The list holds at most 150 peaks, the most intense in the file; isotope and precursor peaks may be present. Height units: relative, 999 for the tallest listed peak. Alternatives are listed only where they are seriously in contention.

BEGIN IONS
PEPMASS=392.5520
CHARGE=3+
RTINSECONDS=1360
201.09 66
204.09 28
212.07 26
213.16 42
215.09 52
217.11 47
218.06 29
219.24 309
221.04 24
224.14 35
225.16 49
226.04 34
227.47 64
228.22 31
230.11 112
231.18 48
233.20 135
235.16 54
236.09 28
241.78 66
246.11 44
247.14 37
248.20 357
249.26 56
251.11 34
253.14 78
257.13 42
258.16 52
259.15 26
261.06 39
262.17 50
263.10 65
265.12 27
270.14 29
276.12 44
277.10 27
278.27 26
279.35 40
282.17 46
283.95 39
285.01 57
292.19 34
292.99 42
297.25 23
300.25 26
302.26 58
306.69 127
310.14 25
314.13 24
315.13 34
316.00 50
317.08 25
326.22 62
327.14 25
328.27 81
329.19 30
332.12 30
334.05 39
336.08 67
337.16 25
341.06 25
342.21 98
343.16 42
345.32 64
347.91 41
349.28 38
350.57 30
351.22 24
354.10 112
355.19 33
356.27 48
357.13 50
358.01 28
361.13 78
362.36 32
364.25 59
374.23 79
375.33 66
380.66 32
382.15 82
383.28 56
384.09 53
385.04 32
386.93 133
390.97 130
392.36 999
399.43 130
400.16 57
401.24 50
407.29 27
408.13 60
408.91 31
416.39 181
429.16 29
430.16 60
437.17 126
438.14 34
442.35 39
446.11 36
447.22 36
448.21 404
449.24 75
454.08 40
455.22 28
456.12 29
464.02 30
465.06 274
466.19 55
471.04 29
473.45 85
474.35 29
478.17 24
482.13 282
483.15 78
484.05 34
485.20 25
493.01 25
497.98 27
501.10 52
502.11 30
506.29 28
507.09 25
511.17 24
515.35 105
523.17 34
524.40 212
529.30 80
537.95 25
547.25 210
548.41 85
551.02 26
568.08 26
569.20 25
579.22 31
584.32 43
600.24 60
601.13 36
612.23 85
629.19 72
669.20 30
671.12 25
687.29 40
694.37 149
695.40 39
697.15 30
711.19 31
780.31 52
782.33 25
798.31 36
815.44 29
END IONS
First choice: KTDHFVSLTK, 0.99
Modifications: none
Mass error: -0.4 ppm
Explained intensity: 26%
Cleavages seen: 8 of 9
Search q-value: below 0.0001
Species: Bacillus subtilis
Stretches of unproven order: T9-K10
Identified fragments: b_2-18 = 212.07; b_2 = 230.11; y_2 = 248.20; b_5^2 = 315.13; y_6^2 = 347.91; y_3 = 361.13; b_7^2 = 408.13; y_7^2 = 416.39; y_4 = 448.21; y_4 13C = 449.24; b_4 = 482.13; b_4 13C = 483.15; b_9^2 or y_9-18^2 = 515.35; y_9^2 = 524.40; y_5 = 547.25; y_5 13C = 548.41; b_5 = 629.19; y_6 = 694.37; y_6 13C = 695.40; b_7 = 815.44

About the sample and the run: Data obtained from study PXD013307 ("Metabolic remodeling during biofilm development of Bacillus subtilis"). The origin of the sample is Bacillus subtilis subsp. subtilis NCIB 3610 = ATCC 6051 = DSM 10. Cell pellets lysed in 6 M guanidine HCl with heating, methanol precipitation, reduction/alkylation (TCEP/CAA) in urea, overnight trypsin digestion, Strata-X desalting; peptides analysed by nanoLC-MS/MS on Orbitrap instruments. Sample conditions: strain: NCIB 3610; material: pellicle biofilm cells; time: 28 h. Proteins were digested with trypsin. Fragmentation: HCD. Fragment tolerance: 0.5 m/z.